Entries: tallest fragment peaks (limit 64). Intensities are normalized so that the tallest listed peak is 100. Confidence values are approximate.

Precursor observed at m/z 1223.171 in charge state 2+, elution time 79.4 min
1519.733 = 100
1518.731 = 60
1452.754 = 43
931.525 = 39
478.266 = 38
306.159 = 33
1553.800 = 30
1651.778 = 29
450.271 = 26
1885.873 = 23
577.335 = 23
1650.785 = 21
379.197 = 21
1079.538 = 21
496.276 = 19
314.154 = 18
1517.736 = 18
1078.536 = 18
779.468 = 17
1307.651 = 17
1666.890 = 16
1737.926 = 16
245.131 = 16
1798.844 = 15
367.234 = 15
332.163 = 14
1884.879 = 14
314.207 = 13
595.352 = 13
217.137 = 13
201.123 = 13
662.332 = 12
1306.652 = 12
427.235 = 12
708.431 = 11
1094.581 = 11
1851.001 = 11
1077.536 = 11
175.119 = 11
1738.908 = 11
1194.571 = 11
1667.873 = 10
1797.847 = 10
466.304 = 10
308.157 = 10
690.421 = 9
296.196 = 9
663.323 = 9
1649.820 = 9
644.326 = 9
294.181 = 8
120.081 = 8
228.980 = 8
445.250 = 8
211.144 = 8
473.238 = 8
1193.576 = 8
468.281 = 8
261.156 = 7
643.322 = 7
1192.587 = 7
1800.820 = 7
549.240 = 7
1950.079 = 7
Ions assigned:
261.156 → y2
931.525 → y8
1094.581 → y9
1452.754 → y12
1553.800 → y13
1666.890 → y14
1737.926 → y15
1851.001 → y16
1950.079 → y17
496.276 → b5
595.352 → b6
708.431 → b7
779.468 → b8
379.197 → b4-H2O
478.266 → b5-H2O
577.335 → b6-H2O
690.421 → b7-H2O
468.281 → a5
367.234 → int. PLGV
466.304 → int. PLGVV
473.238 → int. PLFD
120.081 → immonium F
Possible peptides:
1. EPLGVVLAITPFNYPLFDVVNK: fairly confident, 90%
PTMs: none | Molecular formula: C118H181N25O31 | Theoretical neutral mass: 2444.3355 Da | Share of listed intensity explained: 35% | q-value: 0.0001 | Neutral mass: 2444.327 Da | Order taken from the database: E1-V5, P11-N13, P15-V20, N21-K22

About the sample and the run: Conditions of this sample: organism: Metallosphaera javensis; material: whole cells; treatment: none (host monoculture). Protease for the digest: trypsin. The instrument was Orbitrap Exploris 480, and the fragmentation method was HCD.